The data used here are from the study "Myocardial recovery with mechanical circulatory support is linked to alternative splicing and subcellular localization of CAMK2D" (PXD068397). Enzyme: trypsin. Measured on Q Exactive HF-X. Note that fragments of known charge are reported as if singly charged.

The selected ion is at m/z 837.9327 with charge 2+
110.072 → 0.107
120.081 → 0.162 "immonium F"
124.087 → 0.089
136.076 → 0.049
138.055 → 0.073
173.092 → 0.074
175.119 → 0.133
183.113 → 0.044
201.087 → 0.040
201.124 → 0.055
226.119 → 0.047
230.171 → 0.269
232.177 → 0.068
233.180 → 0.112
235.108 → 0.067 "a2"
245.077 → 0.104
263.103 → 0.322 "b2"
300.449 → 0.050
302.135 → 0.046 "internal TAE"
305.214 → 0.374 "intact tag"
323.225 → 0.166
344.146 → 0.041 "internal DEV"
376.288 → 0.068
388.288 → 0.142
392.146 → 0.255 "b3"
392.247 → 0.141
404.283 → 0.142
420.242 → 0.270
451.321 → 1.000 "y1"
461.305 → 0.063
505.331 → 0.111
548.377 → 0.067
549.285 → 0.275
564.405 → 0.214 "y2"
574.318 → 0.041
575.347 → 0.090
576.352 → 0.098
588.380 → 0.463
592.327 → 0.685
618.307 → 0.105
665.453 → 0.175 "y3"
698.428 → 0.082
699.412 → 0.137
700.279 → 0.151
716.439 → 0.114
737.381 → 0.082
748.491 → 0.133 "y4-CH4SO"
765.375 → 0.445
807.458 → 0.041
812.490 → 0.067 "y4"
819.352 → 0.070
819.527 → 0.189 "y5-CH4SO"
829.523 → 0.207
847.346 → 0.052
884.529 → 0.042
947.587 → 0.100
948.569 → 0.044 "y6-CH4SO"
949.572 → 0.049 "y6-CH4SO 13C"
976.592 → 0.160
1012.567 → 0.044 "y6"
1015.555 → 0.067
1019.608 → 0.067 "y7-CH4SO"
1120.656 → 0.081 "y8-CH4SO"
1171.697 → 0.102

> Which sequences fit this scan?
FDEVTAEAM[Oxidation]TLK[TMTpro]
Conf.: secure

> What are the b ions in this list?
b2 and b3.